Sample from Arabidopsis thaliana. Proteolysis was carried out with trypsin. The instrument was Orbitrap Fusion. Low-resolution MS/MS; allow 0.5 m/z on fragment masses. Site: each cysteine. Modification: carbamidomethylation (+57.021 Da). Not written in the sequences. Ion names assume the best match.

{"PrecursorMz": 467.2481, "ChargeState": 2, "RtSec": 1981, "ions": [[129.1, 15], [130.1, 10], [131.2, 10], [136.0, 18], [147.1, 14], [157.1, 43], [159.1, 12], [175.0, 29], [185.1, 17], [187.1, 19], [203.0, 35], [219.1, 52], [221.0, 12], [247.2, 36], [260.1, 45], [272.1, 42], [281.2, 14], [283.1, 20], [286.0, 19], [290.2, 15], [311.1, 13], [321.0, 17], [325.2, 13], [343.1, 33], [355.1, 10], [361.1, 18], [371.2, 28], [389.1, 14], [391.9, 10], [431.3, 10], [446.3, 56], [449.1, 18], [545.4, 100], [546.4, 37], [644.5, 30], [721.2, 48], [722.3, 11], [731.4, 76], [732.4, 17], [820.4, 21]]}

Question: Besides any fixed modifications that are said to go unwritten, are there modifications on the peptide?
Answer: No, nothing to report.

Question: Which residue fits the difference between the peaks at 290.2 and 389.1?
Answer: They sit 98.9 apart, and that matches valine (V) (residue mass 99.1).

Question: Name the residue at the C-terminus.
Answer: Lysine (K).

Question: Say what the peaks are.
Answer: 147.1: y1 +K, 260.1: y2 +L, 446.3: y4 +GE, 545.4: y5 +V, 644.5: y6 +V, 731.4: y7 +S, 203.0: b2 +SD, 290.2: b3 +S, 389.1: b4 +V, 129.1: y1-H2O, 185.1: b2-H2O, 272.1: b3-H2O, 371.2: b4-H2O, 175.0: a2, 546.4: y5 iso1, 732.4: y7 iso1

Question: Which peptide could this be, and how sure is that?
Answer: {"SDSVVGELK": 0.99}